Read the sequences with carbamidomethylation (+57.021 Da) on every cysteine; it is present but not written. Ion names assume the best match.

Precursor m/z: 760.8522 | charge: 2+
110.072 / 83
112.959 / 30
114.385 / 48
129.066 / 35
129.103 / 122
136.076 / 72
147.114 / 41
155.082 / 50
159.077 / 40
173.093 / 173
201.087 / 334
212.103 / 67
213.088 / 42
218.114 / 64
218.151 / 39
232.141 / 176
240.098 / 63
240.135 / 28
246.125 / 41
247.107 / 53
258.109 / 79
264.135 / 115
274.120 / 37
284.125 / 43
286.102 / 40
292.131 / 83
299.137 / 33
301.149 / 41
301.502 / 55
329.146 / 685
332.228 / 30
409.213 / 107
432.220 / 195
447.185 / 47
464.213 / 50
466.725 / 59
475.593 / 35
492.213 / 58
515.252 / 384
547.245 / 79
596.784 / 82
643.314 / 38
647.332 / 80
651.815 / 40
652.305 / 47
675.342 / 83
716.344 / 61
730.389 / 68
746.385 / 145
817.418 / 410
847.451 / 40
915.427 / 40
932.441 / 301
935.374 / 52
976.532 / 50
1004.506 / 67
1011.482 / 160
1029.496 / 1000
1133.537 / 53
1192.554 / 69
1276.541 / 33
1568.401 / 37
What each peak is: 136.08 -> immonium Y, 173.09 -> a2, 201.09 -> b2, 213.09 -> PN(deam) internal, 232.14 -> y2, 240.10 -> EQ-H2O internal, 258.11 -> EQ internal, 264.14 -> QY-CO internal, 284.13 -> PN(deam)A internal, 292.13 -> QY internal, 301.15 -> a3, 329.15 -> b3, 409.21 -> y8++, 432.22 -> y4, 447.19 -> YPN(deam)A internal, 464.21 -> a4, 466.73 -> y9++, 492.21 -> b4, 515.25 -> y10++, 547.25 -> y5, 596.78 -> y11++, 651.82 -> y12-H2O++, 652.31 -> y12-NH3++, 675.34 -> y6, 746.39 -> y7, 817.42 -> y8, 915.43 -> y9-NH3, 932.44 -> y9, 1011.48 -> y10-H2O, 1029.50 -> y10, 1192.55 -> y11
Candidate: AEQYPN(deam)AAKDAEGR
Estimated confidence: very strong
Modifications: deamidation on N6
Calculated mass: 1519.6903 Da
Mass error: -0.3 ppm
Matched intensity: 77%
Bonds covered: 10 of 13
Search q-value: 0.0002
Order not fixed by the main ion series: A1-E2, A11-E12, G13-R14

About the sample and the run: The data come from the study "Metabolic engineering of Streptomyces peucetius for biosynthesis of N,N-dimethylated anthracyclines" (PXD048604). Species: Streptomyces peucetius subsp. caesius. The proteins were cleaved with trypsin. Acquisition: HCD on Q Exactive HF.